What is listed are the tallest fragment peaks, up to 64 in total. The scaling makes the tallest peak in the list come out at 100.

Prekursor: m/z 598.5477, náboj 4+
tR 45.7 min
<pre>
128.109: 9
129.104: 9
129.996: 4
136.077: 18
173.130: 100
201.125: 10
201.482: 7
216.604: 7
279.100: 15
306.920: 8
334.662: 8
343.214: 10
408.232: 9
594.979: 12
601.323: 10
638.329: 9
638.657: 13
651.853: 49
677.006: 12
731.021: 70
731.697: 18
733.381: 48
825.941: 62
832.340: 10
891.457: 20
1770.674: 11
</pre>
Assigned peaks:
m/z 343.214: y3
m/z 601.323: y10(2+)
m/z 651.853: y11(2+)
m/z 733.381: y12(2+)
m/z 825.941: y14(2+)
m/z 891.457: y15(2+)
m/z 638.329: y16(3+)
m/z 731.021: y18(3+)
m/z 201.125: b2
m/z 173.130: a2
m/z 279.100: int(YD)
m/z 136.077: Y immonium
Suggested sequence: SIYDMMGKYTYPALREEAPR [90%]
PTMs: none | Molecular formula: C106H163N27O32S2 | Calculated mass: 2390.1399 Da | Error: +9.1 ppm | Share of listed intensity explained: 75% | Cleavages seen: 8 of 19 | Protein: A-type potassium channel modulatory protein KCNIP2 (KCNIP2, Q9NS61) | Residues: 207-226 | Protein's organism: Homo sapiens | Precursor neutral mass: 2390.162 Da | Order not shown by the fragments: S1-I2, Y3-D4, G7-K8, Y11-E17, A18-R20

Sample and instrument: Sample organism: Homo sapiens. The protease here was trypsin. Which fragmentation method? HCD.